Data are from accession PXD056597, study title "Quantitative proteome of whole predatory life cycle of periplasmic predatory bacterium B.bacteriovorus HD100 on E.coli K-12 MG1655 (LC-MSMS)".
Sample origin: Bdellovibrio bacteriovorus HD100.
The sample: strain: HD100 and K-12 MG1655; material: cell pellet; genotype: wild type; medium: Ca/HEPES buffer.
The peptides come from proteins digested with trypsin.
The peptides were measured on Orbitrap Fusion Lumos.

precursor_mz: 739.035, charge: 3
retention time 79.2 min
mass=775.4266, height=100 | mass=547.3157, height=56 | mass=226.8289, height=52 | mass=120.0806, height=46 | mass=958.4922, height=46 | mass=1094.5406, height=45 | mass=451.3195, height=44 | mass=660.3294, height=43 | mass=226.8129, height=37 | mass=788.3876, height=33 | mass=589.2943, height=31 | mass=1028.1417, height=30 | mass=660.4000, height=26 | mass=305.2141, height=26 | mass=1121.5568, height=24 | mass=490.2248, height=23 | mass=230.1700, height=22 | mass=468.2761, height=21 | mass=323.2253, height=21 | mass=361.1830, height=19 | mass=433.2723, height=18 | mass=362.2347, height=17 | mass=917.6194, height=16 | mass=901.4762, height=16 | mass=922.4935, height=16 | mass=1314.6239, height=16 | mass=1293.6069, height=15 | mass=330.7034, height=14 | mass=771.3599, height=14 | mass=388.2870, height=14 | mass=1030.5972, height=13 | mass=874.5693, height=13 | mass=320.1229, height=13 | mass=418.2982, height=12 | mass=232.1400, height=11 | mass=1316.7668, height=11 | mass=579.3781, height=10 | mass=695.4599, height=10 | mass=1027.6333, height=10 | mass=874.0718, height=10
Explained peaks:
* 120.0806 = immonium F
* 232.1400 = y2
* 305.2141 = tag ion
* 320.1229 = int. DFG
* 361.1830 = y3
* 362.2347 = b1
* 433.2723 = b2
* 490.2248 = y4
* 547.3157 = b3
* 589.2943 = y5
* 660.3294 = y6
* 660.4000 = b4
* 771.3599 = y7-NH3
* 775.4266 = b5
* 788.3876 = y7
* 901.4762 = y8
* 922.4935 = b6
* 958.4922 = y9
* 1094.5406 = b8
* 1121.5568 = y10
* 1293.6069 = y12
* 1314.6239 = b10
Plausible peptides: {"[+304.2071]-GANLDFGDYGLQAVEEGR": 0.99}
PTMs: a TMTpro tag on the N-terminus
Elemental formula: C90[13C]7H148N24[15N]2O33
Monoisotopic mass: 2214.0878 Da
Cleavages seen: 15 of 17
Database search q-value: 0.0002
Taxon: Bdellovibrio bacteriovorus
Measured neutral mass: 2214.083 Da